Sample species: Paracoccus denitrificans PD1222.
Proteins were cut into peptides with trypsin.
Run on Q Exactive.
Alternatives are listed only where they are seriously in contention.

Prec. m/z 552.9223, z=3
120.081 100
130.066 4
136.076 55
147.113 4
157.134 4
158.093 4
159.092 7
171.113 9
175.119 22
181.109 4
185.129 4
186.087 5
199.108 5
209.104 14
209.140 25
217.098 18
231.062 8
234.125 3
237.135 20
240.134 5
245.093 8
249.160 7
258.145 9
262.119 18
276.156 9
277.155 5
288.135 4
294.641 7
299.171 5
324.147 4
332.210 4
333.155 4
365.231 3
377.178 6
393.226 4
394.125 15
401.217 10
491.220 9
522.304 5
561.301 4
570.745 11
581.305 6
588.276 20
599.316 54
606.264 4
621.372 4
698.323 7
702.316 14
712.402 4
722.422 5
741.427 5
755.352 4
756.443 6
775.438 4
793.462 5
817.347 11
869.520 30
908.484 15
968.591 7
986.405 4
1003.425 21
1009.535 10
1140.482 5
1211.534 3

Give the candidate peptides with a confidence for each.
FNALAHWDNPNSDR (prob. 0.99)

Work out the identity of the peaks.
Imm-F (120.081) | y(1) (175.119) | y(8) (1003.425) | y(5) (588.276) | b(2) (262.119) | int. AH (209.104) | y(6) (702.316) | y(9)(2+) (570.745) | y(7) (817.347) | y(4) (491.220) | b(2)-NH3 (245.093) | y(12)(2+) (698.323) | Imm-W (159.092) | y(5)(2+) (294.641) | y(3) (377.178) | int. NAL (299.171) | int. NA (186.087) | y(9) (1140.482) | y(1)-NH3 (158.093) | b(3) (333.155) | y(10)(2+) (606.264) | int. AH-CO (181.109) | y(13)(2+) (755.352) | int. ALAH (393.226) | int. AL-CO (157.134) | int. HW (324.147) | y(8)-NH3 (986.405) | int. AL (185.129) | a(2) (234.125)